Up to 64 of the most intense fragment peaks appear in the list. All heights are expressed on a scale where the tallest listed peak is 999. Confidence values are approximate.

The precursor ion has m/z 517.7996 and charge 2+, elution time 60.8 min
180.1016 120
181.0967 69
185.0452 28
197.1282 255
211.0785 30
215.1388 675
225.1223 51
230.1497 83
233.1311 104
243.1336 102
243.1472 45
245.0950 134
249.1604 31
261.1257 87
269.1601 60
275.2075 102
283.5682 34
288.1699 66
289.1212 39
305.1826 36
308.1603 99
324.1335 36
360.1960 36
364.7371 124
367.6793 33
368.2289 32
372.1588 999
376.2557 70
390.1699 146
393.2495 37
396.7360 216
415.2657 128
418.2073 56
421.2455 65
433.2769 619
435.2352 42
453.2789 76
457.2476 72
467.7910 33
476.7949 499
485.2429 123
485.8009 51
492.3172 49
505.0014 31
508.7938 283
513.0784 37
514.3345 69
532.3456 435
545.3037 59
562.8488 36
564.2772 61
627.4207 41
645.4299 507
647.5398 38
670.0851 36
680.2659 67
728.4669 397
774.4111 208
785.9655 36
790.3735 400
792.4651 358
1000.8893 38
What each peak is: a2 at 215.1388, b2-H2O at 225.1223, int TK at 230.1497, int IM[Oxidation]-CO at 233.1311, b2 at 243.1336, int IM[Oxidation] at 261.1257, y2 at 275.2075, int M[Oxidation]LV at 360.1960, y7-CH4SO 2+ at 364.7371, b3-H2O at 372.1588, y3 at 376.2557, b3 at 390.1699, y7 2+ at 396.7360, y4-H2O at 415.2657, y4 at 433.2769, y8 2+ at 453.2789, b4-H2O at 485.2429, precursor-CH4SO 2+ at 485.8009, precursor-H2O 2+ at 508.7938, y5-H2O at 514.3345, y5 at 532.3456, y6-H2O at 627.4207, y6 at 645.4299, y7-CH4SO at 728.4669, y7 at 792.4651
Possible sequences:
#1 EIM[Oxidation]LVGTKK [99%]
Mods: oxidation on M3
Formula: C45H83N11O14S
Calculated monoisotopic mass: 1033.5842 Da
Mass error: +0.5 ppm
Matched intensity: 66%
Protein match: Small ribosomal subunit protein uS2 (rpsB, Q8KBK6)
Position in protein: 67-75
Organism: Chlorobaculum tepidum
Observed mass: 1033.585 Da

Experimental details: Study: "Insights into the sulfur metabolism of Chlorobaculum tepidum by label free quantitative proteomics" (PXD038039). The sample was sourced from Chlorobaculum tepidum TLS. The sample: material: whole cell lysate; time: 20 hours post incubation. Proteolysis was carried out with trypsin. Fragmentation by HCD.